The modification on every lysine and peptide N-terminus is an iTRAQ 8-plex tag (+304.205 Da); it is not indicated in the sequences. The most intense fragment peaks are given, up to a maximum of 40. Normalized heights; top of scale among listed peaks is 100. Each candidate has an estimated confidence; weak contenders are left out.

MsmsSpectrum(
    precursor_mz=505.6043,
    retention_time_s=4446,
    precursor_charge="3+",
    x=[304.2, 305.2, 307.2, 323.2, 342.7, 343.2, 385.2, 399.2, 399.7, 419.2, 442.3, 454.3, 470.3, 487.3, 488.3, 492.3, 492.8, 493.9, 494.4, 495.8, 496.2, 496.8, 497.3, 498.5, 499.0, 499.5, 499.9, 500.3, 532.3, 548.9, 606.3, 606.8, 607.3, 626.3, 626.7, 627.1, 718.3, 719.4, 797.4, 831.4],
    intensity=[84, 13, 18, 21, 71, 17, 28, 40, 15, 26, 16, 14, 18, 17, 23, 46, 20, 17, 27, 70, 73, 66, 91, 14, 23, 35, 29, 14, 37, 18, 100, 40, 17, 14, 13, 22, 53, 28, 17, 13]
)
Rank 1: HGNALWLN(deam)ER
Assignment confidence: 99%
Alternatives: n/a
Monoisotopic mass: 1513.7944 Da | Precursor error: -2.2 ppm | Intensity explained: 43% | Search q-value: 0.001 | Organism: Homo sapiens
What each peak is: y2 304.2, b3 2+ 307.2, b4 2+ 342.7, b5 2+ 399.2, y3 419.2, b1 442.3, b6 2+ 492.3, y4 532.3, b7 2+ 548.9, b8 2+ 606.3, y5 718.3, y5 isotope 719.4, b5 797.4, y6 831.4

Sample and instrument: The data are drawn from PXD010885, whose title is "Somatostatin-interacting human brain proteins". The material is from Homo sapiens. Sample details: material: brain frontal lobe extract; clinical group: non-dementia postmortem; extract: streptavidin affinity capture eluate with biotinylated somatostatin peptide baits; mixed baits: SST28, SST14, SST14Δ7–10 control. Protease used: trypsin. The fragmentation method was CID, and the measurements were made on Orbitrap Fusion ETD. Low-resolution MS/MS; allow 0.5 m/z on fragment masses.